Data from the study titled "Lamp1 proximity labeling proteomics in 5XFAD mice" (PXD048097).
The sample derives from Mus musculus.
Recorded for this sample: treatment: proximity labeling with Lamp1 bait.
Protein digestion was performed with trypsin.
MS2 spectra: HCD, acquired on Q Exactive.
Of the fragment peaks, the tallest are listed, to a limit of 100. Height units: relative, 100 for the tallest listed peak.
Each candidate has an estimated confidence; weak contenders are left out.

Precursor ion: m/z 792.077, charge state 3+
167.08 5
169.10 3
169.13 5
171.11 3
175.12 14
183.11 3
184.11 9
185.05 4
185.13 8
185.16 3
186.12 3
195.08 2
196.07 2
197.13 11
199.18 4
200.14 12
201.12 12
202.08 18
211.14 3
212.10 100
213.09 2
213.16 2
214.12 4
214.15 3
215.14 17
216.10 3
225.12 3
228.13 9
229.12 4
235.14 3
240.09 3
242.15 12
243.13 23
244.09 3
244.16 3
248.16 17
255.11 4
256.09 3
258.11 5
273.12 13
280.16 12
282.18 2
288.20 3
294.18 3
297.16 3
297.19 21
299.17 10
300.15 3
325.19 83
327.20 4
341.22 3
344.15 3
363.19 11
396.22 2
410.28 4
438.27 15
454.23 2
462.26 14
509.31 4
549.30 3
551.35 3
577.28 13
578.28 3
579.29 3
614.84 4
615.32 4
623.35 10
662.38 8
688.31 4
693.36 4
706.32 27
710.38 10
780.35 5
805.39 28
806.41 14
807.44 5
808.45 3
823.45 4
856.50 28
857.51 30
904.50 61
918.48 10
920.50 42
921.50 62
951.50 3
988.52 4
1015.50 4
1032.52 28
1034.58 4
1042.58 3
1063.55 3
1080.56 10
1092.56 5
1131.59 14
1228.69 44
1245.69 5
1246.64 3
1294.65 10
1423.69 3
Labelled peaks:
y2+ +TK	248.16
y3+ +D	363.19
y4+ +V	462.26
y5+ +D	577.28
y6+ +E	706.32
y7+ +V	805.39
y8+ +L	918.48
y9+ +N	1032.52
y10+ +V	1131.59
y11+ +Y	1294.65
y12+ +E	1423.69
b2+ +NS	202.08
b3+ +A	273.12
b7+	710.38
b8+ +L	823.45
b10+ +QE	1080.56
y6-H2O+	688.31
y9-NH3+	1015.50
b2-NH3+	185.05
b3-H2O+	255.11
b3-NH3+	256.09
b6-H2O+	579.29
b7-NH3+	693.36
b10-NH3+	1063.55
int(PVQ)	325.19
int(VNL)	327.20
int(VQI)	341.22
int(VED)	344.15
int(APVQ)	396.22
int(PVQI)	438.27
int(PVQIL)	551.35
Sequence: NSAPVQILQEYVNLVEDVDTK (99%)
PTMs: none; Formula: C104H168N26O37; Theoretical neutral mass: 2373.2064 Da; Cleavages seen: 15 of 20; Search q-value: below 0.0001; Protein: Spermatogenesis-defective protein 39 homolog (Vipas39, Q8BGQ1); Taxon: Mus musculus; Neutral mass: 2373.209 Da